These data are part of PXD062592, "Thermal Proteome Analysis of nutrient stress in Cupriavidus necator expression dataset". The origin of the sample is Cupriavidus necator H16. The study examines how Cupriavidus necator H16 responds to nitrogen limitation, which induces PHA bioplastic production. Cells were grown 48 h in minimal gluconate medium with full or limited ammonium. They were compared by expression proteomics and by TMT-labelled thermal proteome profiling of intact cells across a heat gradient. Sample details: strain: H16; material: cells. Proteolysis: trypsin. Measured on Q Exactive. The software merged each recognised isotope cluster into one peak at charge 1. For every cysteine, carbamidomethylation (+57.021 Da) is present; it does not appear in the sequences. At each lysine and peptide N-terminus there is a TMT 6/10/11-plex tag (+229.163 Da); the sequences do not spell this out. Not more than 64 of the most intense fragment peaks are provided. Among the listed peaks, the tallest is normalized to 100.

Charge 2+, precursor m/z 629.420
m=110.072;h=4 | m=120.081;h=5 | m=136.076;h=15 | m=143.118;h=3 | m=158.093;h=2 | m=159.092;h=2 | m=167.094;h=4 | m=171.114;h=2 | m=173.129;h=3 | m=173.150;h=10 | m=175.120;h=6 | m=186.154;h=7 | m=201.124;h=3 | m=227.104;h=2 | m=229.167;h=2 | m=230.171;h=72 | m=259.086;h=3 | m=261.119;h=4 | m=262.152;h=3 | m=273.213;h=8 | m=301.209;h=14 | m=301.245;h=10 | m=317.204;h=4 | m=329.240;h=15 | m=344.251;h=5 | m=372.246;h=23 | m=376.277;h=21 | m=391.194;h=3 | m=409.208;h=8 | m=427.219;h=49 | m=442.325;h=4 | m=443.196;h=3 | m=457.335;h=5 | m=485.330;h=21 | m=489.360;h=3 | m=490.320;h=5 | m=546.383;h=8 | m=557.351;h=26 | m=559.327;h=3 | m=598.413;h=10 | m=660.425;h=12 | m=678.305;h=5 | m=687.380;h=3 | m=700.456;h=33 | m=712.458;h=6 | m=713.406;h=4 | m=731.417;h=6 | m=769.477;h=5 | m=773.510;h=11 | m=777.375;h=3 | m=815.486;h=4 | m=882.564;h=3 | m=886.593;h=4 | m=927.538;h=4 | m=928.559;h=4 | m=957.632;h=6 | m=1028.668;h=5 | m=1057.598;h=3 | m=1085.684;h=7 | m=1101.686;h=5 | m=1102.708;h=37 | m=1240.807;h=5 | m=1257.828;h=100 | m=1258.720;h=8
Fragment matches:
* 376.277 = y1
* 489.360 = y2
* 546.383 = y3
* 660.425 = y4
* 773.510 = y5
* 886.593 = y6
* 957.632 = y7
* 301.209 = b1
* 372.246 = b2
* 485.330 = b3
* 598.413 = b4
* 712.458 = b5
* 769.477 = b6
* 882.564 = b7
* 273.213 = a1
* 344.251 = a2
* 457.335 = a3
* 1257.828 = parent
* 230.171 = tag ion
Proposed peptides: {"AAIINGLK": 0.50, "AALLNGLK": 0.50}
The sequence fits with Ile and with Leu.